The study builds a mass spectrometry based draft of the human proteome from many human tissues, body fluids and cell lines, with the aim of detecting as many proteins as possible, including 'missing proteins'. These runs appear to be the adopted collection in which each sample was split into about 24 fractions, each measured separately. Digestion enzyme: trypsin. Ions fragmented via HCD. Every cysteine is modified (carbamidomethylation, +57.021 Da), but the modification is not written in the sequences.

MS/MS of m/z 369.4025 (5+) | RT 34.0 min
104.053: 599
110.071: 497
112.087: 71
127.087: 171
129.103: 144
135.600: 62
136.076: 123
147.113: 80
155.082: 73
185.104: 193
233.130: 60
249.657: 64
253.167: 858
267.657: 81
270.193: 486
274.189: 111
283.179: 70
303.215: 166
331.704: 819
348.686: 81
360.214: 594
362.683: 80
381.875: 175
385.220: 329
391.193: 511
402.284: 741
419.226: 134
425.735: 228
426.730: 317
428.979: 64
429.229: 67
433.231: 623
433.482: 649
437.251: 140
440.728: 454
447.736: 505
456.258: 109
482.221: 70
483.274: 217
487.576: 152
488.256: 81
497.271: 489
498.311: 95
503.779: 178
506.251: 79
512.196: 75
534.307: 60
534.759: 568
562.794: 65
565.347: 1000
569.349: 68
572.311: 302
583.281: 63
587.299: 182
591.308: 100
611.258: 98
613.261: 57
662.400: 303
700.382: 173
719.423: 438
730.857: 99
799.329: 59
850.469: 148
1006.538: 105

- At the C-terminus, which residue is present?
  Lysine (K)

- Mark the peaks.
  y(1) 147.113 | y(2) 303.215 | y(3) 402.284 | y(4) 565.347 | y(4)++ 283.179 | y(5) 662.400 | y(5)++ 331.704 | y(6) 719.423 | y(6)++ 360.214 | y(7) 850.469 | y(7)++ 425.735 | y(9)++ 503.779 | y(10)++ 572.311 | y(10)+++ 381.875 | y(13)++ 730.857 | y(13)+++ 487.576 | b(2) 270.193 | b(2)++ 135.600 | b(4) 498.311 | b(4)++ 249.657 | b(5) 569.349 | b(6) 700.382 | b(7)++ 419.226 | b(8)++ 447.736 | b(9)++ 497.271 | b(10)++ 562.794 | b(11)++ 591.308 | y(1)-H2O 129.103 | b(2)-NH3 253.167 | b(2)-NH3++ 127.087 | internal GP 155.082 | internal RID 385.220 | internal RIDA 456.258 | Imm-M 104.053 | Imm-H 110.071 | Imm-R-NH3 112.087 | Imm-Y 136.076

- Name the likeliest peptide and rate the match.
  IRIDAMHGVMGPYVRK (confidence 99%)

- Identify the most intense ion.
  That's y(4) at m/z 565.347, in other words the last 4 residues (YVRK), charge 1+.